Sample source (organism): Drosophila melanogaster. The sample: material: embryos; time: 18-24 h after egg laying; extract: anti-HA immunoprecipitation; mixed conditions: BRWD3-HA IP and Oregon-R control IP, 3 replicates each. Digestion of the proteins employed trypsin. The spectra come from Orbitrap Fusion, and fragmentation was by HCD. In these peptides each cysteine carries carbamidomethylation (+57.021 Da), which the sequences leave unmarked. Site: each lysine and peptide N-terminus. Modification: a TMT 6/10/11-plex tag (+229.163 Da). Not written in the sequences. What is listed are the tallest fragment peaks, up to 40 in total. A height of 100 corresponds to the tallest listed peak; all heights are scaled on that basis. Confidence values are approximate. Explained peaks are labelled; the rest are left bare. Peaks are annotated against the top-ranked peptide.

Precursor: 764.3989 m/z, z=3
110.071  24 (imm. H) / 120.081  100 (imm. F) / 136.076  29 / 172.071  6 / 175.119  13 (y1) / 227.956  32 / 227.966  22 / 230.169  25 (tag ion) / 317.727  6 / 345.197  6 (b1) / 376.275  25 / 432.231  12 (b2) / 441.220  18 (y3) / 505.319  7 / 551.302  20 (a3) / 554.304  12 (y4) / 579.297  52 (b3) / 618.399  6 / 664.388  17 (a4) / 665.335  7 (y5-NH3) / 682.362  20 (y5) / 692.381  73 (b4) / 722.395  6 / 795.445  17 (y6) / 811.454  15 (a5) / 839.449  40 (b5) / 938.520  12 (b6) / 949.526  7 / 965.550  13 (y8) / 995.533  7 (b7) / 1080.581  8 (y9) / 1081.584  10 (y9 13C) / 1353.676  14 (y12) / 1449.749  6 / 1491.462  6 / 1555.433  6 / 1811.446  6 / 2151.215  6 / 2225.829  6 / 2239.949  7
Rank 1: DSFLFVGTDDGLLQIHER (0.99)
Mods: only the fixed ones
Formula: C100[13C]4H160N25[15N]O32
Precursor mass error: -2.1 ppm
Bond coverage: 14 of 17
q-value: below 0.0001
Neutral mass: 2290.175 Da